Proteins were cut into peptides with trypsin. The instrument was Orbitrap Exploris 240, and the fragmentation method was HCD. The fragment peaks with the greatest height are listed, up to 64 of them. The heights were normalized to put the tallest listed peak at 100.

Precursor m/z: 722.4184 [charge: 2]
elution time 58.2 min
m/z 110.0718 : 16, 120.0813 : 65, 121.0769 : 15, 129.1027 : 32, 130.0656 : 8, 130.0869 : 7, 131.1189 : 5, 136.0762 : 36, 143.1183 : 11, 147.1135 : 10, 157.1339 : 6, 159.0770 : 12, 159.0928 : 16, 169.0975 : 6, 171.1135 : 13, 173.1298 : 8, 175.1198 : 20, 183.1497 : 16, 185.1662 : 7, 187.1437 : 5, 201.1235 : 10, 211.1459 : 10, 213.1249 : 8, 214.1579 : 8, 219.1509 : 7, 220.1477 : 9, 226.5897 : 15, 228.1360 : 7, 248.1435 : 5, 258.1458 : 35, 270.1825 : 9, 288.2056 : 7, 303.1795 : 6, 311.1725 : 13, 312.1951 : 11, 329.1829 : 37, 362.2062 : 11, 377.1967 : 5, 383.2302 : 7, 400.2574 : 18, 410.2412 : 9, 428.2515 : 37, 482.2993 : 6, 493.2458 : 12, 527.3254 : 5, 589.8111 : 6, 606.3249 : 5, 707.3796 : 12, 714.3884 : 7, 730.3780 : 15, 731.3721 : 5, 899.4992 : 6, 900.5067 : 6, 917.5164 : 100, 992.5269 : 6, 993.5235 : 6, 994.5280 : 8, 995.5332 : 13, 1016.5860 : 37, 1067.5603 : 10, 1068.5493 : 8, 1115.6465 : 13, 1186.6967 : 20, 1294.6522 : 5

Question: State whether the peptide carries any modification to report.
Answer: No.

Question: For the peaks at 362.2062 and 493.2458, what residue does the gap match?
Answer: A gap of 131.0396 fits methionine (M), residue mass 131.0405.

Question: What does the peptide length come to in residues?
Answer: It contains 15 residues.

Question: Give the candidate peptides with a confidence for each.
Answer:
- TGVAVVPITLMGTGK (prob. 99%)

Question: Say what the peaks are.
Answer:
y1-H2O	129.1027
y1-NH3	130.0869
int. VA-CO	143.1183
y1	147.1135
b2	159.0770
int. VA	171.1135
int. PI-CO	183.1497
int. PI	211.1459
int. GVA	228.1360
b3	258.1458
int. VAV	270.1825
b4-H2O	311.1725
int. PIT	312.1951
b4	329.1829
y4	362.2062
a5	400.2574
b5-H2O	410.2412
b5	428.2515
y5	493.2458
b6	527.3254
y6	606.3249
y7	707.3796
y9-H2O	899.4992
y9-H2O M+1	900.5067
y9	917.5164
y10	1016.5860
y11	1115.6465
y12	1186.6967

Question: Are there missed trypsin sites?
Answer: None were missed.

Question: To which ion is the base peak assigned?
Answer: The m/z 917.5164 peak is y9, meaning the last 9 residues (PITLMGTGK), charge 1+.

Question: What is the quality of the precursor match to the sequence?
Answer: Error +3.8 ppm vs. calculated m/z 722.4156.